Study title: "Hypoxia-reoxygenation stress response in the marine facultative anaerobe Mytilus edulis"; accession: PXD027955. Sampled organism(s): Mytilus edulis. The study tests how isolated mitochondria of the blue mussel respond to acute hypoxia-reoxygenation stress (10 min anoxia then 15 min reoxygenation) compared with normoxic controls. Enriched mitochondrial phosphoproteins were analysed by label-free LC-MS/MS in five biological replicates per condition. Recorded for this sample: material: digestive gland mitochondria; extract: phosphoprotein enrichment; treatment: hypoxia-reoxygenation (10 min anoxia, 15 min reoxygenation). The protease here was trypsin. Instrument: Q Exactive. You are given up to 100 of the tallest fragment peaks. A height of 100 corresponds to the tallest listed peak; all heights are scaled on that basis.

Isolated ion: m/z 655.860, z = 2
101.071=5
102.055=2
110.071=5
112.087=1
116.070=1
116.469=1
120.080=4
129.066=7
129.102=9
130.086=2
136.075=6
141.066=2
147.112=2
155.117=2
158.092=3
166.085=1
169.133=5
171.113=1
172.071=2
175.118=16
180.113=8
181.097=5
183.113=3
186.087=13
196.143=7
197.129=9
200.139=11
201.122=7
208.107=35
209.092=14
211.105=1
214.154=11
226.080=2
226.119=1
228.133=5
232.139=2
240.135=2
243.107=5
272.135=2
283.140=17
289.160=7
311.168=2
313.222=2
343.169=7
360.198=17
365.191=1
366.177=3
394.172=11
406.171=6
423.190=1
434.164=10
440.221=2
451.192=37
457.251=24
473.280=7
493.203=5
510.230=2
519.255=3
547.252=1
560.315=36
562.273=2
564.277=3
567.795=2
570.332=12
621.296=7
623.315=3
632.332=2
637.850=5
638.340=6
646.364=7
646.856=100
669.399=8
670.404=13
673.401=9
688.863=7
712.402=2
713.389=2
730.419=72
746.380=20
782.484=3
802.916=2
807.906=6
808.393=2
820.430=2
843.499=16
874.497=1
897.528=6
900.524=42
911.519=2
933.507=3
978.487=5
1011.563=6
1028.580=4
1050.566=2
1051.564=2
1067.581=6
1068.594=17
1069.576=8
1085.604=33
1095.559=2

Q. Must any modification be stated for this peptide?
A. No, there is none to report.

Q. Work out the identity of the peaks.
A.
* 101.071 = a1
* 112.087 = immonium R-NH3
* 129.066 = internal-AG
* 158.092 = y1-NH3
* 171.113 = internal-GL
* 175.118 = y1
* 183.113 = internal-IS-H2O
* 186.087 = internal-GQ
* 201.122 = internal-IS
* 208.107 = b2-H2O
* 209.092 = b2-NH3
* 226.119 = b2
* 228.133 = internal-GLG
* 232.139 = y2
* 243.107 = internal-GQG
* 272.135 = y3-NH3
* 283.140 = b3
* 289.160 = y3
* 343.169 = y4-NH3
* 360.198 = y4
* 394.172 = b4-NH3
* 451.192 = b5-NH3
* 473.280 = y5
* 560.315 = y6
* 564.277 = b6-NH3
* 621.296 = b7-NH3
* 646.856 = prec-H2O++
* 673.401 = y7
* 712.402 = y8-H2O
* 713.389 = y8-NH3
* 730.419 = y8
* 820.430 = b9-H2O
* 843.499 = y9
* 900.524 = y10
* 933.507 = b10-H2O
* 1011.563 = y11-NH3
* 1028.580 = y11
* 1067.581 = y12-H2O
* 1085.604 = y12

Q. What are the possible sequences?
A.
- QPGQGLGISIAGGR	0.99
Probably mixed in: QIGNNLVIPGGAR (2+, m/z 654.87): y5 457.251, y6 570.332, y7 669.399, y8 782.484